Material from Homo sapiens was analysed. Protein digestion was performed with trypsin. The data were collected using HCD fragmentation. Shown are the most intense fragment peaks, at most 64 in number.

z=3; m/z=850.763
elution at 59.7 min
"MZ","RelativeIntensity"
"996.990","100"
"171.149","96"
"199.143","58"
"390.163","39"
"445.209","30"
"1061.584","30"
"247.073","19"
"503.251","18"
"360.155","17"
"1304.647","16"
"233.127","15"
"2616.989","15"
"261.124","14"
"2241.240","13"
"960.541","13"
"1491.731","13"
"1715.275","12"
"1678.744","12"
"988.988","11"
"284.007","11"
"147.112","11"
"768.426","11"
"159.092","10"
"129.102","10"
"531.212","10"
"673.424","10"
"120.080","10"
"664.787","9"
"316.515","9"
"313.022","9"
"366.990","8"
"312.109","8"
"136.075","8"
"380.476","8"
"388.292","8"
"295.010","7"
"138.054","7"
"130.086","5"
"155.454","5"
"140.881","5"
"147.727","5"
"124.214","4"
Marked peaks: 147.112 -> y1; 388.292 -> y3; 673.424 -> y6; 960.541 -> y9; 1061.584 -> y10; 1304.647 -> y12; 996.990 -> y17^2; 199.143 -> b2; 445.209 -> b4; 129.102 -> y1-H2O; 130.086 -> y1-NH3; 171.149 -> a2; 233.127 -> int. PY-CO; 247.073 -> int. MD; 261.124 -> int. PY; 360.155 -> int. MDI; 390.163 -> int. PYE; 503.251 -> int. IPYE; 136.075 -> imm Y; 159.092 -> imm W
Best match: VVMDIPYELWNETSAEVADLKK
Confidence in the match: 90%
Molecular formula: C115H180N26O37S; Theoretical neutral mass: 2549.2723 Da; Explained intensity: 72%; Bond coverage: 9 of 21; Measured neutral mass: 2549.267 Da; Stretches of unproven order: M3-D4, P6-W10, N11-E12, S14-E16, V17-D19, L20-K21